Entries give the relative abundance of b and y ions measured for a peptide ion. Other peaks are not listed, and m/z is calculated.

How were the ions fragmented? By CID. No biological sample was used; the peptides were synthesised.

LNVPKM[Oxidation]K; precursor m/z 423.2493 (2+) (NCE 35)
147.113 [2] (y(1))
228.134 [80] (b(2))
276.679 [2] (b(5)++)
294.148 [5] (y(2))
309.686 [5] (y(5)++)
327.203 [25] (b(3))
366.707 [19] (y(6)++)
519.296 [100] (y(4))
552.350 [1] (b(5))
618.364 [42] (y(5))
699.386 [3] (b(6))
732.407 [6] (y(6))

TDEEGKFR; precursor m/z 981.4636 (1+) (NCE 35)
322.187 [13] (y(2))
346.124 [13] (b(3))
450.282 [6] (y(3))
475.167 [4] (b(4))
507.304 [46] (y(4))
532.189 [21] (b(5))
636.346 [25] (y(5))
660.284 [37] (b(6))
765.389 [100] (y(6))
807.352 [30] (b(7))
880.416 [2] (y(7))

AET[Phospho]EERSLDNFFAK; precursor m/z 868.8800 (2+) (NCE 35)
365.218 [21] (y(3))
382.101 [5] (b(3))
471.240 [3] (y(8)++)
498.705 [5] (b(8)++)
511.144 [9] (b(4))
512.287 [26] (y(4))
549.291 [2] (y(9)++)
556.219 [5] (b(9)++)
613.812 [27] (y(10)++)
626.330 [100] (y(5))
640.186 [12] (b(5))
678.333 [78] (y(11)++)
686.774 [10] (b(11)++)
741.357 [17] (y(6))
760.309 [12] (b(12)++)
768.840 [37] (y(12)++)
795.827 [7] (b(13)++)
796.287 [30] (b(6))
833.361 [43] (y(13)++)
854.441 [43] (y(7))
941.473 [16] (y(8))
996.403 [10] (b(8))
1097.574 [12] (y(9))
1111.430 [46] (b(9))
1225.473 [6] (b(10))
1226.616 [17] (y(10))
1355.659 [1] (y(11))
1372.542 [11] (b(11))
1519.610 [6] (b(12))
1590.647 [11] (b(13))

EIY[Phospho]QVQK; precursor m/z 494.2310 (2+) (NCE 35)
147.113 [42] (y(1))
243.134 [8] (b(2))
251.653 [2] (y(4)++)
275.171 [79] (y(2))
373.168 [55] (y(5)++)
374.240 [65] (y(3))
429.710 [5] (y(6)++)
502.298 [26] (y(4))
614.222 [1] (b(4))
713.291 [3] (b(5))
745.328 [100] (y(5))
841.349 [11] (b(6))
858.412 [2] (y(6))

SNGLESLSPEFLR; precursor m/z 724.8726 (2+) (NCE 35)
259.104 [3] (b(3))
288.203 [2] (y(2))
372.188 [4] (b(4))
435.271 [5] (y(3))
501.230 [9] (b(5))
564.314 [2] (y(4))
588.262 [5] (b(6))
595.824 [3] (y(10)++)
624.335 [3] (y(11)++)
661.367 [73] (y(5))
681.357 [3] (y(12)++)
701.346 [23] (b(7))
748.399 [100] (y(6))
788.378 [16] (b(8))
861.483 [18] (y(7))
948.515 [38] (y(8))
1014.474 [3] (b(10))
1077.557 [30] (y(9))
1161.542 [2] (b(11))
1190.642 [2] (y(10))
1247.663 [3] (y(11))
1274.626 [4] (b(12))